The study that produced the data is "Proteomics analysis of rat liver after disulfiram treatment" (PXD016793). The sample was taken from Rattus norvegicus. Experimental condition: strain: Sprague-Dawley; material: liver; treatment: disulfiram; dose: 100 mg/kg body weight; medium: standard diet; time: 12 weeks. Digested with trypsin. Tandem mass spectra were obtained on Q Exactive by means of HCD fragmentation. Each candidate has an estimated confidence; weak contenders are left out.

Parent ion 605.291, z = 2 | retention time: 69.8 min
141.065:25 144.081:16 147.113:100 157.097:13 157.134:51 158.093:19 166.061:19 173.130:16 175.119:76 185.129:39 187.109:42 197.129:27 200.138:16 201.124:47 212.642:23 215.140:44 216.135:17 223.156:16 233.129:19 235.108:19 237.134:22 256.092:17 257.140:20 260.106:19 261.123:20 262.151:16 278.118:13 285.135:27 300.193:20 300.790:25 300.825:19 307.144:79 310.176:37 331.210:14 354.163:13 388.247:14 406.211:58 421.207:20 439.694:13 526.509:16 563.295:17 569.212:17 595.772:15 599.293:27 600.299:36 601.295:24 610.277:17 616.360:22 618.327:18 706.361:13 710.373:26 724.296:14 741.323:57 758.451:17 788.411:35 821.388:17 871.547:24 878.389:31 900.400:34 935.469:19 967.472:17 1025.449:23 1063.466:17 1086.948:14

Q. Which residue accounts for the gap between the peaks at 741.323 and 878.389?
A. Gap 137.066: histidine (H), residue mass 137.059.

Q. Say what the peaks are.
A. 147.113 -> y1; 310.176 -> y2; 610.277 -> y5; 741.323 -> y6; 878.389 -> y7; 439.694 -> y7++; 1025.449 -> y8; 185.129 -> b2; 600.299 -> b5; 900.400 -> b8; 1063.466 -> b9; 724.296 -> y6-NH3; 157.134 -> a2

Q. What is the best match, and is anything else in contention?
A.
1. ALFHMDNAYK, secure, 99%

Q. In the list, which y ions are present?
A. y1, y2, y5, y6, y7 and y8.